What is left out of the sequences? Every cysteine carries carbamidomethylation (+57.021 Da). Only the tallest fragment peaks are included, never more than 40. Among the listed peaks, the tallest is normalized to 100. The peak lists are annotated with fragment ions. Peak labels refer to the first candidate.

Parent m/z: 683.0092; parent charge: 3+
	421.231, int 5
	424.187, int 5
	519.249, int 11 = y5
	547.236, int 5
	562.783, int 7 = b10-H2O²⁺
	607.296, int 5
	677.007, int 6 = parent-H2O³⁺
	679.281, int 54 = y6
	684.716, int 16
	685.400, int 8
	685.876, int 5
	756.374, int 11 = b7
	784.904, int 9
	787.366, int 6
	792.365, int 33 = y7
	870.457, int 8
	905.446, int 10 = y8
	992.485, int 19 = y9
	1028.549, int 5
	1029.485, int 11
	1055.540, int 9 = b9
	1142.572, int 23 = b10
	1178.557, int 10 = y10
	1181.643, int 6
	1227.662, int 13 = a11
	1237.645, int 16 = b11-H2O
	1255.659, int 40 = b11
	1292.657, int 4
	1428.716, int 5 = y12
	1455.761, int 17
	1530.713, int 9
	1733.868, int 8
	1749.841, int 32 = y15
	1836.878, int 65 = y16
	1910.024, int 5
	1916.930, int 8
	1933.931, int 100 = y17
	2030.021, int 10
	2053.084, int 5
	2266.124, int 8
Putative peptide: LPSPSHHLWSLLCDATGR
Probability correct: 0.99
Elemental formula: C90H139N27O26S | Monoisotopic mass: 2046.0105 Da | Bond coverage: 11 of 17 | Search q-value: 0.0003 | Source protein: Focadhesin (Focad, A2AKG8) | Species: Mus musculus | Observed mass: 2046.006 Da | Order not fixed by the main ion series: P4-H6, D14-R18

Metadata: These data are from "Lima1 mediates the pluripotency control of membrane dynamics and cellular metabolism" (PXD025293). Species: Mus musculus. Conditions of this sample: treatment: proximity-dependent biotinylation of Lima1 interactors; extract: anti-biotin antibody enrichment of biotinylated peptides. Digested with trypsin. These spectra were measured on timsTOF Pro. Fragment m/z values are singly charged equivalents where a charge could be assigned, and as recorded otherwise.